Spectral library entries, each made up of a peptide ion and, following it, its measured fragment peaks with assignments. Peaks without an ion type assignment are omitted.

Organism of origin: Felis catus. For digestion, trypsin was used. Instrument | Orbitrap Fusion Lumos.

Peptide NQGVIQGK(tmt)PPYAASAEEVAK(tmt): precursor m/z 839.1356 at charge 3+
226.082 24 b2-NH3
230.170 100 cleaved tag
243.109 54 b2
283.104 13 b3-NH3
300.130 49 b3
371.204 22 a4
376.276 40 y1
399.199 34 b4
415.287 29 internal GK(tmt)
429.213 21 internal PPYA
447.313 52 y2
543.348 23 internal QGK(tmt)
546.379 28 y3
656.431 35 internal IQGK(tmt)
675.422 28 y4
731.392 41 y12(2+)
804.468 28 y5
875.507 20 y6
938.534 21 y14(2+)
962.533 32 y7
1002.560 21 y15(2+)
1033.571 26 y8
1054.611 17 b8
1059.104 18 y16(2+)
1104.607 18 y9
1364.725 15 y11
1461.779 37 y12
P(correct): 0.99